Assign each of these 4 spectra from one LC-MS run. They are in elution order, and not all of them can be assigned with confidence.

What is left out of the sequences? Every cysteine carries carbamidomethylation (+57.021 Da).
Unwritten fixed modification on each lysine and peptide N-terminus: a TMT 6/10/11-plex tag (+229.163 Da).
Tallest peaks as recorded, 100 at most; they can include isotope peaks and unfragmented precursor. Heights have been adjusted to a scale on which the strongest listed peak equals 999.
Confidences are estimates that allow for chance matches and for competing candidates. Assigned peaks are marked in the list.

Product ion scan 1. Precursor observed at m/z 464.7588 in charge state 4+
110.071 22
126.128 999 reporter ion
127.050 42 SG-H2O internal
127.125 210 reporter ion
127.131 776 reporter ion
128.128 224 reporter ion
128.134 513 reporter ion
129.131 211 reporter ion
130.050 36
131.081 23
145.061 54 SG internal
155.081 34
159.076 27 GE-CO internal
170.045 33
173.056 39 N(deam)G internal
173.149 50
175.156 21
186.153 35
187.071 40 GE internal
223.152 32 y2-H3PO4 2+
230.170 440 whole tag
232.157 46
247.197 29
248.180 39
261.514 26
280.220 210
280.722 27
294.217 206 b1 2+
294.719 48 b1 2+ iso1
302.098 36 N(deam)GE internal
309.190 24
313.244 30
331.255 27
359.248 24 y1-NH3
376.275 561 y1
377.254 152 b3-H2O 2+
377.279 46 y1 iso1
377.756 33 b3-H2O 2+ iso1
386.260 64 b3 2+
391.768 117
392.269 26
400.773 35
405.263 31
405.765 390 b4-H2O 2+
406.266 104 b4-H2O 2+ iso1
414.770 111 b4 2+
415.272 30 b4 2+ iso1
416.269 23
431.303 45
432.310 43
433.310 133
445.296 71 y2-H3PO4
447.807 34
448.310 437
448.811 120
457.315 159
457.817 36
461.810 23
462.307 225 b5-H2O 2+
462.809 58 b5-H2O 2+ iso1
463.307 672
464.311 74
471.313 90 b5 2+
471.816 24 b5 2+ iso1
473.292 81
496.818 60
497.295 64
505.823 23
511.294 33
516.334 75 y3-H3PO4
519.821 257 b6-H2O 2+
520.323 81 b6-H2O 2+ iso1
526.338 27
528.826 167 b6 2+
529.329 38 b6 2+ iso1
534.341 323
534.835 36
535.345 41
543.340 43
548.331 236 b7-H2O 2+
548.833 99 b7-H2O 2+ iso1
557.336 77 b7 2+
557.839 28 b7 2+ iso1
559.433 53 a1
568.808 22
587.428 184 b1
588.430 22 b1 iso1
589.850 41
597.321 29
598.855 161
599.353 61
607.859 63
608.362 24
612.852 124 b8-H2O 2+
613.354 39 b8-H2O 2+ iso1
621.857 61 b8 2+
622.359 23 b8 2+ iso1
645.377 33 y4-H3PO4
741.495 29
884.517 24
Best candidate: KPSGLN(deam)GEAS(ph)K [0.90]
Backbone bonds with an ion: 8 of 10
Precursor neutral mass: 1855.006 Da
Order not fixed by the main ion series: P2-S3, A9-S10

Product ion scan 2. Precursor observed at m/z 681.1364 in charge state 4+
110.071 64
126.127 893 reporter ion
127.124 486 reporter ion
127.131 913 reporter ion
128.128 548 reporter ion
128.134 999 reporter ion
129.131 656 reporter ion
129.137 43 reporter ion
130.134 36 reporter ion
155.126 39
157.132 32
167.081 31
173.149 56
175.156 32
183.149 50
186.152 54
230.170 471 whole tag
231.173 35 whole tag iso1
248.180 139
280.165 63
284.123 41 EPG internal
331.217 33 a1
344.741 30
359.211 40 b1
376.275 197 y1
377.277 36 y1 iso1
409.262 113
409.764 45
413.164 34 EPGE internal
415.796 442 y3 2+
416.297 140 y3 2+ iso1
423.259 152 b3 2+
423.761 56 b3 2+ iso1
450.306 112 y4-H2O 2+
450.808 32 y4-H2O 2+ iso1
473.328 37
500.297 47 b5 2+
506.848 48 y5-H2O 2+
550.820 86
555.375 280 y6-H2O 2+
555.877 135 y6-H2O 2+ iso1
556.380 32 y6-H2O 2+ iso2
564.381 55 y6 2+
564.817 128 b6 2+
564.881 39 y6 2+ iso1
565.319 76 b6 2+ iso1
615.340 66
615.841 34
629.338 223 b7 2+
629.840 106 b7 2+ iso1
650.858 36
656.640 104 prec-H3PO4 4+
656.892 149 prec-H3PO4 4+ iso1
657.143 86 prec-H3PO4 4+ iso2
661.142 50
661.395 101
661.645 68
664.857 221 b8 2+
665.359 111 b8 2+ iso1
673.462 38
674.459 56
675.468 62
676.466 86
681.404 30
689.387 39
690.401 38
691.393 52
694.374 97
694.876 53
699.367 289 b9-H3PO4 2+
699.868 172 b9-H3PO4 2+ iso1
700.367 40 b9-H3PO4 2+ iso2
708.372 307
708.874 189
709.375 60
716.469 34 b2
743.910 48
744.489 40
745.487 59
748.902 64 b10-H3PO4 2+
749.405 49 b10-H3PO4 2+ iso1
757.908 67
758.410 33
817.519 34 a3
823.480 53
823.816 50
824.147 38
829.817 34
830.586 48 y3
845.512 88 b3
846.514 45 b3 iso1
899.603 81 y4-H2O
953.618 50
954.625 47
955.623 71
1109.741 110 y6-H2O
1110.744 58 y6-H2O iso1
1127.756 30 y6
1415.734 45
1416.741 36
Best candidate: EKEPGEQ(deam)AS(ph)VPLSPKK [0.80] or EKEPGEQASVPLS(ph)PKK with an M+1 precursor [0.10]
Precursor neutral mass: 2720.516 Da

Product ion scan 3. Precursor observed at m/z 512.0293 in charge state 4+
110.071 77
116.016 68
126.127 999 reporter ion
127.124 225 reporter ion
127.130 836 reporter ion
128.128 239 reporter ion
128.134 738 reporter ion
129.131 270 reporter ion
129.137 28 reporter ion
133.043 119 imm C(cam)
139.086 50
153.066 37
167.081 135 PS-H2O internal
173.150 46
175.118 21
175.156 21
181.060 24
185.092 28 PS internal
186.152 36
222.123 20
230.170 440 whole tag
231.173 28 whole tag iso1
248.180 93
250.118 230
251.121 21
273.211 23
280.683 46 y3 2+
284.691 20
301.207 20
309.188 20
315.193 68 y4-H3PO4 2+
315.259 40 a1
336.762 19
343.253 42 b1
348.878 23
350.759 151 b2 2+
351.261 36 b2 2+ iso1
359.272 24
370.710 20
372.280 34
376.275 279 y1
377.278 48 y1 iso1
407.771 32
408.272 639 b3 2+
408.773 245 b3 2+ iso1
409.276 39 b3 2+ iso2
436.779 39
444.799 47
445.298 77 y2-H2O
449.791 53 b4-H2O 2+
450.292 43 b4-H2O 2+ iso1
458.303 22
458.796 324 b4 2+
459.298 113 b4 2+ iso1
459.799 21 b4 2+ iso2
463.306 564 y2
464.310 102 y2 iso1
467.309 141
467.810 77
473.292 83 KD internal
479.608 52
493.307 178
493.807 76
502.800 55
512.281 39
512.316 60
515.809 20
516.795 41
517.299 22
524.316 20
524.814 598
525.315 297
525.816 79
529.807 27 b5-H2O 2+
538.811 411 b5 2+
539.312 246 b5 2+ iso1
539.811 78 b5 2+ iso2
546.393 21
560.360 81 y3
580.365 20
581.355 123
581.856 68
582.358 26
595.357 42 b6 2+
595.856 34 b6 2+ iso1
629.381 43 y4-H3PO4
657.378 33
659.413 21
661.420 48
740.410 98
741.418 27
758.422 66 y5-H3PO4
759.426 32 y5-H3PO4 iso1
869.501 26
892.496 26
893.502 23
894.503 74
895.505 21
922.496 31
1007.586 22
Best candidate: IKDTCIQ(deam)S(ph)PSK [0.85] or something else [0.15]
Backbone bonds with an ion: 9 of 10
Precursor neutral mass: 2044.088 Da
Order not fixed by the main ion series: Q7-S8

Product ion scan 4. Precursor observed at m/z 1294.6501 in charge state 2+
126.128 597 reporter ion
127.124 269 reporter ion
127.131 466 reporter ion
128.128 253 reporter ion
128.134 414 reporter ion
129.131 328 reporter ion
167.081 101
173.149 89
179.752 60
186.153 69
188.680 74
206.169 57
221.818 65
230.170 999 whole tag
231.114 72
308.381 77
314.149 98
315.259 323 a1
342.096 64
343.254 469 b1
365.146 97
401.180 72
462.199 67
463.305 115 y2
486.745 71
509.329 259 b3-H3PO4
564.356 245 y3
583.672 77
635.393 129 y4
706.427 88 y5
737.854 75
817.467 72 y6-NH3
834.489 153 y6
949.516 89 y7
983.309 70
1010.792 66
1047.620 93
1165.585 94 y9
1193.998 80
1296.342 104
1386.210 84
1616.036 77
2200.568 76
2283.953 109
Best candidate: LPS(ph)PTSPFSSLSQ(deam)DQAATSK [0.50] or LPS(ph)PTSPFSSLSQDQAATSK with an M+1 precursor [0.30] or something else [0.20]
Precursor neutral mass: 2587.286 Da

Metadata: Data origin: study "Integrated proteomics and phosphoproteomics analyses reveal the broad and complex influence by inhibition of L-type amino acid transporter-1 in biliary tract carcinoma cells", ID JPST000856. The sample is from Homo sapiens. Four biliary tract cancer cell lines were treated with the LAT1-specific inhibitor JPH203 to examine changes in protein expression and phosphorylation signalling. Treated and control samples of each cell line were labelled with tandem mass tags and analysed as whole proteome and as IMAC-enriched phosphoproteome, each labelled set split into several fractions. Sample details: strain: HuCCT1; material: biliary tract cancer cells; extract: IMAC phosphopeptide enrichment. Digestion: trypsin. The mass spectrometer used for acquisition was Q Exactive.